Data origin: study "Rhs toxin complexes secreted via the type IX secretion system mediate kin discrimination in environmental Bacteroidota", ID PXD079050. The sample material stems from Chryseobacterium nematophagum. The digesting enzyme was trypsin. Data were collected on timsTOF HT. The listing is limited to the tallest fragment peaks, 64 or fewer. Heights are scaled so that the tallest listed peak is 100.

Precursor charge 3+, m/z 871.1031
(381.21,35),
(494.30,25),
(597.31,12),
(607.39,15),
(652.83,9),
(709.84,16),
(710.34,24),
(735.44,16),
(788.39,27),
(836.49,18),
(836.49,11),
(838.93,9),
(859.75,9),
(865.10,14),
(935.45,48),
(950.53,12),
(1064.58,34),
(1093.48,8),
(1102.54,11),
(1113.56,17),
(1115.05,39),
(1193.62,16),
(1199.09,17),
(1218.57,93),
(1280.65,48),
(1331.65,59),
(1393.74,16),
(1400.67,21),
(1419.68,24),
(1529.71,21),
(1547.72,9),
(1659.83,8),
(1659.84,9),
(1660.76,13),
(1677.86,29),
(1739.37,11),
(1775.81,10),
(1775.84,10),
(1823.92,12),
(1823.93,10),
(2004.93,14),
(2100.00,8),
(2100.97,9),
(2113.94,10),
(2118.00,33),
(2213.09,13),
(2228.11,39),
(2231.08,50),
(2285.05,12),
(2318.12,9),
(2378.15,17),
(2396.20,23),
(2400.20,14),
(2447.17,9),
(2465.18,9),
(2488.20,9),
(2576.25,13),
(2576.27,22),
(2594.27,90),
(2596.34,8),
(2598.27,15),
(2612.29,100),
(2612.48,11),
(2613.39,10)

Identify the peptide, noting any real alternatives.
1) TNDESKIFPADISENNTQLLSFK | 0.99

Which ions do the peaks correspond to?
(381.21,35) [y_3],
(494.30,25) [y_4],
(597.31,12) [y_10++],
(607.39,15) [y_5],
(652.83,9) [unknown],
(709.84,16) [b_13++],
(710.34,24) [b_13++ M+1],
(735.44,16) [y_6],
(788.39,27) [b_7],
(836.49,18) [y_7],
(836.49,11) [unknown],
(838.93,9) [y_15++],
(859.75,9) [unknown],
(865.10,14) [prec-H2O+++],
(935.45,48) [b_8],
(950.53,12) [y_8],
(1064.58,34) [y_9],
(1093.48,8) [unknown],
(1102.54,11) [unknown],
(1113.56,17) [unknown],
(1115.05,39) [unknown],
(1193.62,16) [y_10],
(1199.09,17) [unknown],
(1218.57,93) [b_11],
(1280.65,48) [y_11],
(1331.65,59) [b_12],
(1393.74,16) [y_12],
(1400.67,21) [b_13-H2O],
(1419.68,24) [unknown],
(1529.71,21) [b_14-H2O],
(1547.72,9) [b_14],
(1659.83,8) [y_15-NH3],
(1659.84,9) [unknown],
(1660.76,13) [unknown],
(1677.86,29) [unknown],
(1739.37,11) [unknown],
(1775.81,10) [b_16],
(1775.84,10) [unknown],
(1823.92,12) [y_16],
(1823.93,10) [unknown],
(2004.93,14) [b_18],
(2100.00,8) [b_19-H2O],
(2100.97,9) [b_19-NH3],
(2113.94,10) [unknown],
(2118.00,33) [b_19],
(2213.09,13) [b_20-H2O],
(2228.11,39) [unknown],
(2231.08,50) [b_20],
(2285.05,12) [unknown],
(2318.12,9) [b_21],
(2378.15,17) [unknown],
(2396.20,23) [y_21],
(2400.20,14) [unknown],
(2447.17,9) [b_22-H2O],
(2465.18,9) [b_22],
(2488.20,9) [unknown],
(2576.25,13) [unknown],
(2576.27,22) [unknown],
(2594.27,90) [unknown],
(2596.34,8) [unknown],
(2598.27,15) [unknown],
(2612.29,100) [unknown],
(2612.48,11) [unknown],
(2613.39,10) [unknown]

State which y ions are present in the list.
y3, y4, y5, y6, y7, y8, y9, y10, y11, y12, y15, y16 and y21.

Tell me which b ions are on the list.
b7, b8, b11, b12, b13, b14, b16, b18, b19, b20, b21 and b22.

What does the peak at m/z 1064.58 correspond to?
The m/z 1064.58 peak is y_9, meaning the last 9 residues (NNTQLLSFK), charge 1+.

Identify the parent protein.
Teneurin-like YD-shell domain-containing protein (D1632_10710, A0A3M7LBY0), residues 271 to 293.